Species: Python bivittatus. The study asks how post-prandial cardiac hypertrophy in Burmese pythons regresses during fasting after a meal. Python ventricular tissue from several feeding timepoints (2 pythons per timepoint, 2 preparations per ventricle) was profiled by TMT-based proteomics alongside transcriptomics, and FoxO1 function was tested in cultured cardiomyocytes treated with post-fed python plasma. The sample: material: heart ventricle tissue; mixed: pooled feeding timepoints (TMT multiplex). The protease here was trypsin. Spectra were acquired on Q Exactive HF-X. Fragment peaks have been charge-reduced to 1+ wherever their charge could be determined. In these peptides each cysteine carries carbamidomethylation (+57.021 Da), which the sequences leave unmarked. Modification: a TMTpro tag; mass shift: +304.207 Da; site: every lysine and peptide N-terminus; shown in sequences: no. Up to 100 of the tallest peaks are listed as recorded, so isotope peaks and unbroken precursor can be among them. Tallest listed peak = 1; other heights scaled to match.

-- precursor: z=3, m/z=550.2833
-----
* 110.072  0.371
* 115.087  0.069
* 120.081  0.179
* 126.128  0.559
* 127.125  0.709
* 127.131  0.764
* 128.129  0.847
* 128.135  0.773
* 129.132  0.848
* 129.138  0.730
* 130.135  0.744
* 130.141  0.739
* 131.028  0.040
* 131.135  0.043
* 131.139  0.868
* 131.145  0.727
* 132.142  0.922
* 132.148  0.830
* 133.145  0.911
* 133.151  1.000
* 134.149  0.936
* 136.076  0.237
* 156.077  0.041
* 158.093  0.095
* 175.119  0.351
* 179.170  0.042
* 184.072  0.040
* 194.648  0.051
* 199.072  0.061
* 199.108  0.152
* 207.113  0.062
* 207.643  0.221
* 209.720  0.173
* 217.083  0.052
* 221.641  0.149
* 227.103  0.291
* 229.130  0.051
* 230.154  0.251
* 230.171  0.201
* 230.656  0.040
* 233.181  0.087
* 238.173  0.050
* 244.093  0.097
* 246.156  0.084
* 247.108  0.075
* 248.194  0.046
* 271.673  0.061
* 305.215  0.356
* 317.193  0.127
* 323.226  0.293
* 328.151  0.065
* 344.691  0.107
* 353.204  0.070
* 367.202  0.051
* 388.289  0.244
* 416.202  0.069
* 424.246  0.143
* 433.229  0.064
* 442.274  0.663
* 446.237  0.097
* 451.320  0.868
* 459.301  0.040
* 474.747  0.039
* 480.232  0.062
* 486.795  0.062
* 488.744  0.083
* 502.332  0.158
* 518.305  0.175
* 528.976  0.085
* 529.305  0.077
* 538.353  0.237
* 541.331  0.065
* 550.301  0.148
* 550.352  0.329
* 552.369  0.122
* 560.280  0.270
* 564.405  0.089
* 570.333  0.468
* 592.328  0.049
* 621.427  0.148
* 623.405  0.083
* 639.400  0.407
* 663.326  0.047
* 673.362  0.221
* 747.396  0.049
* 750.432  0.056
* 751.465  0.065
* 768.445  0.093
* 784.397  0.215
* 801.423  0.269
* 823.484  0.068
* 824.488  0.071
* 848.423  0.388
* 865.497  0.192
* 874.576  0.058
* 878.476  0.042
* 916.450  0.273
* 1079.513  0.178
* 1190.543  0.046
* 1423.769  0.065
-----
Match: HQYDQLNEAAR, 0.99
Chemical formula: C64[13C]7H110N20[15N]2O23
Error: -0.5 ppm
Matched intensity: 71%
Cleavages seen: 10 of 10
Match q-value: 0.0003
Precursor neutral mass: 1647.828 Da
What each peak is: 110.072 [imm. H] | 126.128 [tag reporter] | 127.125 [tag reporter] | 127.131 [tag reporter] | 128.129 [tag reporter] | 128.135 [tag reporter] | 129.132 [tag reporter] | 129.138 [tag reporter] | 130.135 [tag reporter] | 130.141 [tag reporter] | 131.135 [tag reporter] | 131.139 [tag reporter] | 131.145 [tag reporter] | 132.142 [tag reporter] | 132.148 [tag reporter] | 133.145 [tag reporter] | 133.151 [tag reporter] | 134.149 [tag reporter] | 136.076 [imm. Y] | 158.093 [y1-NH3] | 175.119 [y1] | 221.641 [b1++] | 229.130 [y2-NH3] | 246.156 [y2] | 305.215 [intact tag] | 317.193 [y3] | 367.202 [b3++] | 416.202 [b4-NH3++] | 442.274 [b1] | 446.237 [y4] | 480.232 [b5-NH3++] | 488.744 [b5++] | 560.280 [y5] | 570.333 [b2] | 673.362 [y6] | 784.397 [y7-NH3] | 801.423 [y7] | 848.423 [b4] | 916.450 [y8] | 1079.513 [y9] | 1190.543 [y10-NH3]